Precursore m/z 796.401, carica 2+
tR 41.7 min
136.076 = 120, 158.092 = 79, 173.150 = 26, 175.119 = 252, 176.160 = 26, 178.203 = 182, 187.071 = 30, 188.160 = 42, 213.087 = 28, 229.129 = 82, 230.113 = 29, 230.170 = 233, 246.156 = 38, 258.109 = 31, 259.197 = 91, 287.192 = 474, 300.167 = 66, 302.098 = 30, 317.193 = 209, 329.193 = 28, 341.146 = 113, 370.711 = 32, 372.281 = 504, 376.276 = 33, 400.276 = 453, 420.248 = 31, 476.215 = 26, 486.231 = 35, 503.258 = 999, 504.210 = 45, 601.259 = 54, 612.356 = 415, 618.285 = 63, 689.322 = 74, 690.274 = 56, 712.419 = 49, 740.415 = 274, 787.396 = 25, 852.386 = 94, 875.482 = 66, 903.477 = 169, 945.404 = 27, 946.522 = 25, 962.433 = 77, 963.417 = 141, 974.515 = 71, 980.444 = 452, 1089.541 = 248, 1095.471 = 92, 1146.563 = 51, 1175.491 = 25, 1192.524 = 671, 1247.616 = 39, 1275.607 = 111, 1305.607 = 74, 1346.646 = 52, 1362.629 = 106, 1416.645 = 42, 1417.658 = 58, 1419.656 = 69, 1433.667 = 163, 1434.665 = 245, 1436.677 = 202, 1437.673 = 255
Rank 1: (tmt)-GLPDQYADGEAAR 99%
Theoretical neutral mass: 1590.7841 Da | Matched intensity: 82% | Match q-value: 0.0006 | Stretches of unproven order: none
Explained peaks: y5 (503.258), y11 (1192.524), a2 (372.281), b1 (287.192), b2 (400.276), y9 (980.444), b4 (612.356), b5 (740.415), y1 (175.119), b8 (1089.541), cleaved tag (230.170), y3 (317.193), b6 (903.477), y9-NH3 (963.417), imm Y (136.076), internal PDQ (341.146), b10 (1275.607), y8 (852.386), y10 (1095.471), a1 (259.197), y2-NH3 (229.129), y1-NH3 (158.092), y9-H2O (962.433), y7 (689.322), y12 (1305.607), b7 (974.515), y3-NH3 (300.167), a6 (875.482), y6 (618.285), internal PDQYAD (690.274), y6-NH3 (601.259), b11 (1346.646), b9 (1146.563), a5 (712.419), internal PDQY (504.210), a10 (1247.616), y2 (246.156), y5-NH3 (486.231), internal GEA (258.109), internal DGE (302.098), internal AD (187.071), internal PD (213.087), a7 (946.522), y11-NH3 (1175.491), p-H2O 2+ (787.396)

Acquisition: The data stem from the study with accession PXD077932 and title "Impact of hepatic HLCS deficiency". Organism(s): Mus musculus. Experimental condition: run type: fraction series; material: liver; genotype: Hlcs floxed; time: 24 h fasted; tmt mix: eGFP-injected control and iCre-injected Hlcs liver knockout; fraction: 10. Digested with trypsin. Fragmentation: HCD; instrument: Orbitrap Fusion Lumos.